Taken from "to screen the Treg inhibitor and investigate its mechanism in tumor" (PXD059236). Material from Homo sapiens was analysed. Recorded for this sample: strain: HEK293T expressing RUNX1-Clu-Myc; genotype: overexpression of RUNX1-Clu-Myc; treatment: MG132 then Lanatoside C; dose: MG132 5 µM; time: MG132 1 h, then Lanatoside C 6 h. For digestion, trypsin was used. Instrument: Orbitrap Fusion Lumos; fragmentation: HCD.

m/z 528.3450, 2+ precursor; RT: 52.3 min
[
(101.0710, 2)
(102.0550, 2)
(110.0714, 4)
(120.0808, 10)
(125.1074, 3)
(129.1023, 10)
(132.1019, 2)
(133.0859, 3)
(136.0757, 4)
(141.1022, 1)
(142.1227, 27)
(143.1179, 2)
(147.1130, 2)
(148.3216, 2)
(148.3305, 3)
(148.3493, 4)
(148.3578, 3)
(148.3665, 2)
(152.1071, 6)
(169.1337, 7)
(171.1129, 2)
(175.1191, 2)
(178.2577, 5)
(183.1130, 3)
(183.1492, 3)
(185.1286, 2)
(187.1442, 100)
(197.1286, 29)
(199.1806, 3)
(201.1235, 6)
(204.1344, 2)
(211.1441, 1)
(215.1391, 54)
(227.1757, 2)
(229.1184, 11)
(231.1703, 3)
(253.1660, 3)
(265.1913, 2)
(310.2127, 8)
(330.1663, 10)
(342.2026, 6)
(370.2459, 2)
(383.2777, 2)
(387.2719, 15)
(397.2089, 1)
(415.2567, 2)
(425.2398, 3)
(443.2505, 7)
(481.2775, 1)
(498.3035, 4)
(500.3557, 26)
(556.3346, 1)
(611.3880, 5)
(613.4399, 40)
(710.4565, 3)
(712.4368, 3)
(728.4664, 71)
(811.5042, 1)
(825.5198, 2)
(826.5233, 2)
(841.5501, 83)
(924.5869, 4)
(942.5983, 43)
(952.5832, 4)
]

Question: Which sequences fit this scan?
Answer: ITLDLIRVL (confidence 99%)

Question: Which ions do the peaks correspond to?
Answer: 132.1019 (y1) | 187.1442 (a2) | 197.1286 (b2-H2O) | 199.1806 (LI-CO internal) | 201.1235 (LD-CO internal) | 215.1391 (b2) | 227.1757 (LI internal) | 229.1184 (LD internal) | 231.1703 (y2) | 310.2127 (b3-H2O) | 330.1663 (TLD internal) | 342.2026 (LDL internal) | 370.2459 (y3-NH3) | 383.2777 (LIR internal) | 387.2719 (y3) | 415.2567 (a4) | 425.2398 (b4-H2O) | 443.2505 (b4) | 498.3035 (DLIR internal) | 500.3557 (y4) | 556.3346 (b5) | 613.4399 (y5) | 710.4565 (y6-H2O) | 728.4664 (y6) | 825.5198 (b7) | 841.5501 (y7) | 924.5869 (b8) | 942.5983 (y8)